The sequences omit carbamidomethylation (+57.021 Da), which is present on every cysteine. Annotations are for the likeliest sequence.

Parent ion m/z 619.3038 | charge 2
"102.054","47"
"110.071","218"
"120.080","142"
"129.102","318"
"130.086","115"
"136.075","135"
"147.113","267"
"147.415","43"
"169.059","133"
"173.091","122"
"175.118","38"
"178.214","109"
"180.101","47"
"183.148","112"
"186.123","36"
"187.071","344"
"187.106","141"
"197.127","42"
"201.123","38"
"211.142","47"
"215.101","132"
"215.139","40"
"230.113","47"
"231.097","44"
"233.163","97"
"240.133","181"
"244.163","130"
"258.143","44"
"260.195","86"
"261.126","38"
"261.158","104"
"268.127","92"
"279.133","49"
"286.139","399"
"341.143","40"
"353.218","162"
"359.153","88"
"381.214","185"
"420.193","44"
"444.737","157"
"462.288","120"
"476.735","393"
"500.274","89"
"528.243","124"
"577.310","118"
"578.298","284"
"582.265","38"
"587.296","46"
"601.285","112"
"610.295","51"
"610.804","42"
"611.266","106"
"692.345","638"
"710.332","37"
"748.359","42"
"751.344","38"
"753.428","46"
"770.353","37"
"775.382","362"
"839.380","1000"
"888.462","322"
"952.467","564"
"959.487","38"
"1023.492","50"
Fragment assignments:
* 102.054 = a1
* 129.102 = y1-H2O
* 130.086 = y1-NH3
* 147.113 = y1
* 169.059 = b2-H2O
* 187.071 = b2
* 197.127 = internal TL-H2O
* 215.139 = internal TL
* 258.143 = a3
* 260.195 = y2
* 261.126 = internal LM(ox)
* 268.127 = b3-H2O
* 286.139 = b3
* 381.214 = b4-H2O
* 420.193 = y7++
* 444.737 = y8-CH4SO++
* 462.288 = y4
* 476.735 = y8++
* 528.243 = b5-H2O
* 587.296 = p-CH4SO++
* 610.295 = p-H2O++
* 610.804 = p-H2O++ isotope
* 692.345 = y6
* 775.382 = y7-CH4SO
* 839.380 = y7
* 888.462 = y8-CH4SO
* 952.467 = y8
Peptide: EGVLM(ox)DDTTLK [99%]
Modifications: oxidation on M5; Molecular formula: C51H88N12O21S; Error: +1.8 ppm; Share of listed intensity explained: 64%; Cleavages seen: 7 of 10; Observed mass: 1236.593 Da; Cleavage: one end was not made by the enzyme

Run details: Conditions of this sample: run type: standard; material: synthetic tryptic peptide pool. Note that the data were acquired on Orbitrap Fusion ETD with HCD fragmentation. The sample consists of synthetic peptides.